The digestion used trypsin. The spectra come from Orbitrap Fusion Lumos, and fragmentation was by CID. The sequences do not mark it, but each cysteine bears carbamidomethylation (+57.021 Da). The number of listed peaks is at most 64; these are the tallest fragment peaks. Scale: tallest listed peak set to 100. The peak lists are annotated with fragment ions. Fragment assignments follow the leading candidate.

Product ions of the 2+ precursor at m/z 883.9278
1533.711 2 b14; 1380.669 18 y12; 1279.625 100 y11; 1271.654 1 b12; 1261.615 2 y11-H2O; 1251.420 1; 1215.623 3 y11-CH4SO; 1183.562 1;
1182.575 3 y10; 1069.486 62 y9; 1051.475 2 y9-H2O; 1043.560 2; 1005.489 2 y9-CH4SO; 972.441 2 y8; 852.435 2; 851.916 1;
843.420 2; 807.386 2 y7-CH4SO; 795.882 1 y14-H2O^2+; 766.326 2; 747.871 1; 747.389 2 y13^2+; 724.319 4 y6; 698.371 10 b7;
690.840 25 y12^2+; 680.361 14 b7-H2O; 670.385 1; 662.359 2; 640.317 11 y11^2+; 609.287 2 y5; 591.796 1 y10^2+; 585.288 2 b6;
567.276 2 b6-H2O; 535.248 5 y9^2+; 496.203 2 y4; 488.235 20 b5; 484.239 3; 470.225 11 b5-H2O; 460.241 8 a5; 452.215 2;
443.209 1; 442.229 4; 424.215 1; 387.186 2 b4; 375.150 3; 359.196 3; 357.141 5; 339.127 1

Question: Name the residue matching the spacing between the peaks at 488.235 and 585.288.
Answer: The spacing of 97.053 matches proline (P), whose residue mass is 97.053.

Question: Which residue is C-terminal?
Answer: Lysine (K)

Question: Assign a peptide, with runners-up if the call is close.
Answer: GTDITPLPTFDIM[+15.9949]DSK
Assignment confidence: 99%
Runners-up: nothing close

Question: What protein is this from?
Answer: Cytoadherence linked asexual protein 9 (PF3D7_0935800, Q8I2G2), residues 1270 to 1285.

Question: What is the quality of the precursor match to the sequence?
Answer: The error is -1.9 ppm relative to the theoretical m/z of 883.9295.

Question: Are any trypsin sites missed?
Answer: No, none.

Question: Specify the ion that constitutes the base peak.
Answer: Identity of m/z 1279.625: y11 - the last 11 residues (PLPTFDIMDSK), charge 1+.